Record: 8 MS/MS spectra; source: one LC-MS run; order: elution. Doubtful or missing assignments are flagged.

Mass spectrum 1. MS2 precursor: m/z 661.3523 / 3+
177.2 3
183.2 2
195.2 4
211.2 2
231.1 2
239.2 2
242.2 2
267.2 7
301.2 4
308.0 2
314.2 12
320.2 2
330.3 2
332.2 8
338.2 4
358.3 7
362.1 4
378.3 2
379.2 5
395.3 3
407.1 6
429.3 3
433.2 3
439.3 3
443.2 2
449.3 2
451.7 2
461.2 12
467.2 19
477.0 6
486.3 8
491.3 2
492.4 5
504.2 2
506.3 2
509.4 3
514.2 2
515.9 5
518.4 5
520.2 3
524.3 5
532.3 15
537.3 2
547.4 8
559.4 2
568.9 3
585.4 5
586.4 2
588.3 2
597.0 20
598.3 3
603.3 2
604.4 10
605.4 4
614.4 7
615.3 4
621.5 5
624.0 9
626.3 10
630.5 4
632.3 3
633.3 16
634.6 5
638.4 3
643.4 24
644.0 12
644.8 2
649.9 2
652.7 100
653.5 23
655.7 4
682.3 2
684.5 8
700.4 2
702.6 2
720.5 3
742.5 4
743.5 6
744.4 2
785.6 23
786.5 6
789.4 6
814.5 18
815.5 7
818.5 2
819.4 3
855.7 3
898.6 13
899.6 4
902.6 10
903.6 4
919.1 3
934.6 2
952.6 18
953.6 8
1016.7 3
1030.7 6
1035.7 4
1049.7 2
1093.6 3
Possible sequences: {"INYS[Dehydrated]ESLYKLANEEAKK": 0.15, "INYSES[Dehydrated]LYKLANEEAKK": 0.15, "INYSE[Dehydrated]SLYKLANEEAKK": 0.15}
The doubt is over which residue is modified.
Fragment assignments under the best match:
604.4  y5
605.4  y5 M+1
624.0  y16+++ or b11-H2O++
633.3  b11++
902.6  y8
903.6  y8 M+1
952.6  b8
953.6  b8 M+1
1030.7  y9

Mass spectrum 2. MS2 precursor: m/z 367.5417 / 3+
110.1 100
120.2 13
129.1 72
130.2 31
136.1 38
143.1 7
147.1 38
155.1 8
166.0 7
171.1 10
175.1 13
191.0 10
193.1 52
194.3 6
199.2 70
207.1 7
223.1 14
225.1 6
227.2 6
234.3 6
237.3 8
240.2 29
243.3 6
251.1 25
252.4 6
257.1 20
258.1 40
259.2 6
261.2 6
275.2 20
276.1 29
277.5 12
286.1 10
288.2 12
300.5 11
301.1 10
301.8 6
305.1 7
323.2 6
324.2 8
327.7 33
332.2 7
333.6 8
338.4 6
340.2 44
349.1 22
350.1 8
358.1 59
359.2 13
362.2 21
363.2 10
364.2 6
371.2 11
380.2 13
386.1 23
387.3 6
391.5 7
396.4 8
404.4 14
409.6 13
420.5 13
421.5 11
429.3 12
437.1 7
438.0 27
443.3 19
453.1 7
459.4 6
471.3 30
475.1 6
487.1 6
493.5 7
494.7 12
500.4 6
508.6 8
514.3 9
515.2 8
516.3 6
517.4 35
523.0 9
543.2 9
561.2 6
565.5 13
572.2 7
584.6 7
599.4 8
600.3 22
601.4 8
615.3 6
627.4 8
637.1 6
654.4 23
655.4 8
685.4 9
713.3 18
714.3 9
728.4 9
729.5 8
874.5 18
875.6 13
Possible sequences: {"[Formyl]-SRNDAIRLK": 0.25, "[Formyl]-SRNDALRIK": 0.25, "[Formyl]-SRNDALRLK": 0.25}
The I/L forms fit the peaks equally well.
Fragment assignments under the best match:
129.1  y1-H2O
147.1  y1
251.1  b4++
358.1  a3 or y6++
386.1  b3
387.3  b3 M+1
572.2  b5
600.3  y5
601.4  y5 M+1
685.4  b6

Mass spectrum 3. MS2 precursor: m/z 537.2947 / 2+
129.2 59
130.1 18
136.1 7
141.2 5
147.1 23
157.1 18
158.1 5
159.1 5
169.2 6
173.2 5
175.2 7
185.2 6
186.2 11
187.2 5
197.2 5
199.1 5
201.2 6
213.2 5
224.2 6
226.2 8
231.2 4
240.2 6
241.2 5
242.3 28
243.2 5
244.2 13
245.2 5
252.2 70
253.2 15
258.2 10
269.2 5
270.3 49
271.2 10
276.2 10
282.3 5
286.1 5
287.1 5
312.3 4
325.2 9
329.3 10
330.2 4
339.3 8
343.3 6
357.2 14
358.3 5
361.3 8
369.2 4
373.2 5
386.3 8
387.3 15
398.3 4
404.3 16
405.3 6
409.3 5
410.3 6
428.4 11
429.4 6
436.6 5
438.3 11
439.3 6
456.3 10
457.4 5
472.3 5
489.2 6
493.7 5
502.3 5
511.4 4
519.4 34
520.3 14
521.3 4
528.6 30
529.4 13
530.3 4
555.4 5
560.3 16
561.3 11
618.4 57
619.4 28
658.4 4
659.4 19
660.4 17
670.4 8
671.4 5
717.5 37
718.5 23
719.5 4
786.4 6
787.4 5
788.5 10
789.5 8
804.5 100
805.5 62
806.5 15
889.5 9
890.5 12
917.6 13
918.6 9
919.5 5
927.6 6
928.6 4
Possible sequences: {"[Formyl]-KLSVVDQEK": 0.60, "K[Formyl]LSVVDQEK": 0.30}
The doubt is over which residue is modified.
Fragment assignments under the best match:
129.2  a1
147.1  y1
157.1  b1
242.3  a2
252.2  b2-H2O
258.2  y2-H2O
270.3  b2
276.2  y2
329.3  a3
339.3  b3-H2O
357.2  b3
358.3  b3 M+1
386.3  y3-H2O
387.3  y3-NH3
404.3  y3
405.3  y3 M+1
428.4  a4
438.3  b4-H2O
456.3  b4
502.3  y4-NH3
519.4  y4
520.3  y4 M+1
528.6  parent-H2O++
555.4  b5
618.4  y5
619.4  y5 M+1
670.4  b6
717.5  y6
786.4  y7-H2O
804.5  y7
805.5  y7 M+1
917.6  y8
918.6  y8 M+1
927.6  b8
928.6  b8 M+1

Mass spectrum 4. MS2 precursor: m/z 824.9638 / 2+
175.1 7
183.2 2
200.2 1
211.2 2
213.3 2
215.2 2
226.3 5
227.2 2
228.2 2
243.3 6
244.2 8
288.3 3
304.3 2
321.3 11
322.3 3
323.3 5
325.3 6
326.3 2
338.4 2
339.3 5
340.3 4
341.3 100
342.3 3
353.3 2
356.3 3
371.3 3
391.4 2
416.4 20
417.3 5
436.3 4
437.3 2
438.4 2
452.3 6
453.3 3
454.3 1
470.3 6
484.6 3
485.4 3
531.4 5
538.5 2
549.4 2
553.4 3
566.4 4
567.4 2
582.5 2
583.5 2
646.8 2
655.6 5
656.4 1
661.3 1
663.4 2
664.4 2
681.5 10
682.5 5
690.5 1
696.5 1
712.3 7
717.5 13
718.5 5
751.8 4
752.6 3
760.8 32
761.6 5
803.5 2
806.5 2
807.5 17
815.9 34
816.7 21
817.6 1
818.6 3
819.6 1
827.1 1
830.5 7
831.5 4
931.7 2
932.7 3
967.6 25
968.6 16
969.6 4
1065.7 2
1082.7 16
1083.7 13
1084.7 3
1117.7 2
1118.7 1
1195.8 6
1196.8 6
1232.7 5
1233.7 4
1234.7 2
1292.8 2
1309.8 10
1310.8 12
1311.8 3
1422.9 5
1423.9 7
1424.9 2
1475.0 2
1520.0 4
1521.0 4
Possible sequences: {"KPLNIDHLGEDKLR as its M+1 isotope": 0.99}
Modifications: none | Molecular formula: C72H122N22O22 | Backbone bonds with an ion: 12 of 13 | Residues the ladder does not order: G9-E10
Fragment assignments:
175.1  y1
226.3  b2
288.3  y2
321.3  b3-H2O
339.3  b3
416.4  y3
417.3  y3 M+1
436.3  b4-NH3
437.3  b4-NH3 M+1
531.4  y4
538.5  a5
566.4  b5
567.4  b5 M+1
655.6  y11++
663.4  b6-H2O
664.4  b6-NH3
681.5  b6
682.5  b6 M+1
717.5  y6
718.5  y6 M+1
760.8  y13++
815.9  parent-H2O++
818.6  b7
819.6  b7 M+1
830.5  y7
831.5  y7 M+1
931.7  b8
967.6  y8
968.6  y8 M+1
1082.7  y9
1083.7  y9 M+1
1117.7  b10
1118.7  b10 M+1
1195.8  y10
1196.8  y10 M+1
1232.7  b11
1233.7  b11 M+1
1309.8  y11
1422.9  y12
1520.0  y13
1521.0  y13 M+1

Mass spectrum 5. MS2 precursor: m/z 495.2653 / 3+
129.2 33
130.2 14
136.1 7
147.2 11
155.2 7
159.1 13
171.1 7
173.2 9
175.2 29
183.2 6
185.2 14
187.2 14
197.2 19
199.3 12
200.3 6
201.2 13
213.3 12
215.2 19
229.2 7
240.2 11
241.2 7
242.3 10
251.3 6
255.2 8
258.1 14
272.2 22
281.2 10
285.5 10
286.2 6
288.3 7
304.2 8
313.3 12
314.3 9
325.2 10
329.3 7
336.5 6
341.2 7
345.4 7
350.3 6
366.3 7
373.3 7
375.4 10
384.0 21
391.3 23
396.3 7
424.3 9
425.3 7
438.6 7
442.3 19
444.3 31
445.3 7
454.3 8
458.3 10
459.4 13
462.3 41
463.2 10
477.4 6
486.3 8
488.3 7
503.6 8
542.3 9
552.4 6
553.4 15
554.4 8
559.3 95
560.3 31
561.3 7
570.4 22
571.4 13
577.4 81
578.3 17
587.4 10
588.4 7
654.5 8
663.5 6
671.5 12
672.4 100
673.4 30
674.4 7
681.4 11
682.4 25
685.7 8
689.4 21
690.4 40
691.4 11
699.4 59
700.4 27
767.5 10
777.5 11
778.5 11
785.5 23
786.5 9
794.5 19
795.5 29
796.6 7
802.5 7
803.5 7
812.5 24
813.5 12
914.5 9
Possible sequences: {"KIAEQELLD[Dehydrated]ASER": 0.85}
Modifications: dehydration on D9 | Molecular formula: C63H106N18O23 | Backbone bonds with an ion: 11 of 12 | Residues the ladder does not order: K1-I2
Fragment assignments:
175.2  y1
242.3  b2
304.2  y2
313.3  b3
350.3  b6++
373.3  y3-H2O
391.3  y3
424.3  b4-H2O
442.3  b4
444.3  y4-H2O
462.3  y4
463.2  y4 M+1
552.4  b5-H2O
553.4  b5-NH3
559.3  y5
560.3  y5 M+1
570.4  b5
577.4  y10-H2O++
672.4  y6
673.4  y6 M+1
681.4  b6-H2O
699.4  b6
700.4  b6 M+1
785.5  y7
786.5  y7 M+1
794.5  b7-H2O
812.5  b7
813.5  b7 M+1
914.5  y8

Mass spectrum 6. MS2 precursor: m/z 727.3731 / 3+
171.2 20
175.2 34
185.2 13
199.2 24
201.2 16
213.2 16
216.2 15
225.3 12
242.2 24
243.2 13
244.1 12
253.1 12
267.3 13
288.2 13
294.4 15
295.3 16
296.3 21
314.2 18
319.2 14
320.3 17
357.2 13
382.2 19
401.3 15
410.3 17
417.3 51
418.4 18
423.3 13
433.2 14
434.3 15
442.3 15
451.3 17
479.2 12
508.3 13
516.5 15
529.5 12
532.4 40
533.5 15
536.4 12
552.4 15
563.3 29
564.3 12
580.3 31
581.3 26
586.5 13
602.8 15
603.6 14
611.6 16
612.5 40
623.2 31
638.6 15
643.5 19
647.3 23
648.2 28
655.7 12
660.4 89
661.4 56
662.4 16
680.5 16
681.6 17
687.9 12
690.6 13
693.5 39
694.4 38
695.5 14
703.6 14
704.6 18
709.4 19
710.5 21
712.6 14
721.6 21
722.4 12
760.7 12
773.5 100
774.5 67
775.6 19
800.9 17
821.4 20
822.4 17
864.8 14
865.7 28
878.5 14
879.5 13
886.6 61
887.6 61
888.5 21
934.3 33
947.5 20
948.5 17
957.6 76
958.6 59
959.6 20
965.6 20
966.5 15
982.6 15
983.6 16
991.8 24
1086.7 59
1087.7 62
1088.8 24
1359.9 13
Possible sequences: {"TPDHEIQGSKEALIQDLER as its M+1 isotope": 0.80, "TPDHEIQGSKEALIQ[Deamidated]DLER": 0.05}
Fragment assignments under the best match:
171.2  a2
175.2  y1
199.2  b2
314.2  b3
417.3  y3
418.4  y3 M+1
423.3  a4
451.3  b4
532.4  y4
533.5  y4 M+1
580.3  b5
647.3  b12++
660.4  y5
693.5  b6 or y18+++
760.7  b14++
773.5  y6
821.4  b7
878.5  b8
886.6  y7
947.5  b9-H2O
957.6  y8
958.6  y8 M+1
965.6  b9
966.5  b9 M+1
1086.7  y9

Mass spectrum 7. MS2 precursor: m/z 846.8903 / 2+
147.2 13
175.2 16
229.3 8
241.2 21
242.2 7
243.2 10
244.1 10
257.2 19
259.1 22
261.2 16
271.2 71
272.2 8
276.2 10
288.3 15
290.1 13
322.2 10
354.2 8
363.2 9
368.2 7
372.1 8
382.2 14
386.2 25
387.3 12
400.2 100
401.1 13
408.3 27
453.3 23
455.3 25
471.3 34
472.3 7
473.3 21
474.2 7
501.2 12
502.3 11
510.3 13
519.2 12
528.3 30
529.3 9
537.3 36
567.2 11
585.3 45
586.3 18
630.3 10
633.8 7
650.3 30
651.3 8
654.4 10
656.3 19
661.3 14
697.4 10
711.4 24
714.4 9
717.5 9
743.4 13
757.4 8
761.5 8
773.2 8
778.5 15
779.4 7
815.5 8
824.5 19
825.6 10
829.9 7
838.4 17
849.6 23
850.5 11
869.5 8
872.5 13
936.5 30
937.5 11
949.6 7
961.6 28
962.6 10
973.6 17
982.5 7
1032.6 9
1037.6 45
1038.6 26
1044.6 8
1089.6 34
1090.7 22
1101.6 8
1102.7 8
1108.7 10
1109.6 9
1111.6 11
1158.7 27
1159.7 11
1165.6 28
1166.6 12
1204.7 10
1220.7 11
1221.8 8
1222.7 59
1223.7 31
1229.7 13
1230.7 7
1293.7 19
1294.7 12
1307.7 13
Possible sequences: {"[Formyl]-LEEAGGATSAQIEM[Oxidation]NK": 0.85}
Modifications: formylation on the N-terminus and oxidation on M14 | Molecular formula: C68H113N19O29S | Backbone bonds with an ion: 14 of 15 | Residues the ladder does not order: L1-E2
Fragment assignments:
147.2  y1
243.2  a2 or y2-H2O
261.2  y2
271.2  b2
372.1  a3
382.2  b3-H2O
400.2  b3
401.1  b3 M+1
408.3  y3
453.3  b4-H2O
471.3  b4
472.3  b4 M+1
510.3  b5-H2O
528.3  b5
529.3  b5 M+1
537.3  y4
585.3  b6
586.3  b6 M+1
650.3  y5
651.3  y5 M+1
656.3  b7
757.4  b8
778.5  y6
779.4  y6 M+1
849.6  y7
850.5  y7 M+1
936.5  y8
937.5  y8 M+1
1037.6  y9
1038.6  y9 M+1
1108.7  y10
1109.6  y10 M+1
1165.6  y11
1166.6  y11 M+1
1222.7  y12
1223.7  y12 M+1
1293.7  y13
1294.7  y13 M+1

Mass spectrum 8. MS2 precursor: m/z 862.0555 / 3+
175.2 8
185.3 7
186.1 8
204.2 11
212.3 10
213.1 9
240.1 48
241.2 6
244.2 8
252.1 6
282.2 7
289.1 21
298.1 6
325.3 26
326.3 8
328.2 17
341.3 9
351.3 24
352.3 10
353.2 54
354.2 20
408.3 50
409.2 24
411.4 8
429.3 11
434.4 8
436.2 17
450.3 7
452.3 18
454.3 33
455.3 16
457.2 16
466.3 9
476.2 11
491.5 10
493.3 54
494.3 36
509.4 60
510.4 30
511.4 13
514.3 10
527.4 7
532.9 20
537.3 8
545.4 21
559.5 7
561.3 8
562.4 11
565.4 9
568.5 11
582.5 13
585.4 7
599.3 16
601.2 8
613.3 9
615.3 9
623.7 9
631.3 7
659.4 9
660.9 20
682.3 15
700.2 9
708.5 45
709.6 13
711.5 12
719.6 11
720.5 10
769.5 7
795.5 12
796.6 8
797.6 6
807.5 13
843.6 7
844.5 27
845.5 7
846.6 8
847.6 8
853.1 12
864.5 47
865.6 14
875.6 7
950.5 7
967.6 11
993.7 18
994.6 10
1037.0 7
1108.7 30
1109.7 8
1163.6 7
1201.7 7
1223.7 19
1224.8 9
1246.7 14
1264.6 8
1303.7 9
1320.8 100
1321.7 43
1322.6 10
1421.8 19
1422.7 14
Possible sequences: {"C[Trioxidation]HYM[Oxidation]TIHNVTPDDEGVYSVIAR": 0.85}
Modifications: trioxidation on C1 and oxidation on M4 | Molecular formula: C109H166N30O39S2 | Backbone bonds with an ion: 16 of 21 | Residues the ladder does not order: C1-H2, I6-H7, S18-A21
Fragment assignments:
175.2  y1
289.1  b2
341.3  y3-H2O
434.4  b3-H2O
452.3  b3
493.3  b12+++
527.4  y5-H2O
532.9  b8++
545.4  y5
582.5  b9++
599.3  b4
660.9  y12++
682.3  b5-H2O
700.2  b5
708.5  y6
709.6  y6 M+1
711.5  y13++
795.5  b6-H2O
807.5  y7
846.6  y8-H2O
847.6  y8-NH3
864.5  y8
865.6  y8 M+1
950.5  b7
993.7  y9
994.6  y9 M+1
1108.7  y10
1109.7  y10 M+1
1163.6  b9
1223.7  y11
1224.8  y11 M+1
1246.7  b10-H2O
1264.6  b10
1303.7  y12-NH3
1320.8  y12
1321.7  y12 M+1
1421.8  y13
1422.7  y13 M+1

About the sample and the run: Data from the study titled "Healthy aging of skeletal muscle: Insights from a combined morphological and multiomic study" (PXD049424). Sample source (organism): Homo sapiens. Cryosections lysed in SDS buffer with sonication, reduced (TCEP), alkylated (IAA), S-Trap trypsin digestion; nano-LC C18 120 min gradient, DIA acquisition on Orbitrap with iRT standards; MaxQuant library-based LFQ. Sample details: material: skeletal muscle biopsy; clinical group: healthy (no neuromuscular disorder); extract: whole tissue protein lysate, tryptic digest. The digestion used trypsin. Run on Orbitrap Fusion Lumos, fragmented with HCD. Fragment m/z values are accurate only to about 0.5.